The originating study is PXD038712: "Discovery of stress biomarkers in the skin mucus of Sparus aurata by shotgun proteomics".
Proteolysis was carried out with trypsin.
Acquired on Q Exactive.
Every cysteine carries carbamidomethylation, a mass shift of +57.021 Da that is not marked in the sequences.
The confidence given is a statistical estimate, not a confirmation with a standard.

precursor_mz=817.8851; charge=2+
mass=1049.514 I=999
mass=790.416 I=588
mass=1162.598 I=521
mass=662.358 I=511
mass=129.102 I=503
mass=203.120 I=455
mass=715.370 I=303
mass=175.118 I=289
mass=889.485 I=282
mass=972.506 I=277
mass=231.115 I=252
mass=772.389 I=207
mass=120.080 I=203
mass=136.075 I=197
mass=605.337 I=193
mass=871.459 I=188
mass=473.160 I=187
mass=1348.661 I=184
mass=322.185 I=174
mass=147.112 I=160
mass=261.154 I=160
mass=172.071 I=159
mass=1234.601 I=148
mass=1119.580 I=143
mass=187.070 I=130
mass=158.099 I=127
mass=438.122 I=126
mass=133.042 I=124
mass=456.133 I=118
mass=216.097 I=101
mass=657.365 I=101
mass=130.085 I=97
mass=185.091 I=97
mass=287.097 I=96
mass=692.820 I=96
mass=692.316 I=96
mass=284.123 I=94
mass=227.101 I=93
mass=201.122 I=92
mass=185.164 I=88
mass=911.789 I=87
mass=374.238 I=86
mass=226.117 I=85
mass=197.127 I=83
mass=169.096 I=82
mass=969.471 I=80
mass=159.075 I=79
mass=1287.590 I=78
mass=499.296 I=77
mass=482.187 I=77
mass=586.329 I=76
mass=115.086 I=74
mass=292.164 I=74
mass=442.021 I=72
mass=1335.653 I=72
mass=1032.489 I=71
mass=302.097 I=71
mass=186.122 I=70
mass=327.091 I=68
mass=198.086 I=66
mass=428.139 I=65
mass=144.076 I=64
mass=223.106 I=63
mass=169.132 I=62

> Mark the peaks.
175.12  y1
322.19  y2
605.34  y5
662.36  y6
790.42  y7
889.49  y8
1049.51  y9
1162.60  y10
1348.66  y12
172.07  b2
287.10  b3
473.16  b5
1032.49  y9-NH3
327.09  b4-NH3
456.13  b5-NH3
144.08  a2
159.08  internal GE-CO
185.09  internal PS
187.07  internal GE
302.10  internal DGE
120.08  immonium F
133.04  immonium C(cam)

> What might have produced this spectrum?
NGDGEICVQGPSVFR, probability 99%

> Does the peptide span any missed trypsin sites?
The peptide contains none.

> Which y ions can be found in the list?
y1, y2, y5, y6, y7, y8, y9, y10 and y12.

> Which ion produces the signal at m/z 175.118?
At m/z 175.118: y1, corresponding to the last residue (R), charge 1+.

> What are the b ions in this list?
b2, b3 and b5.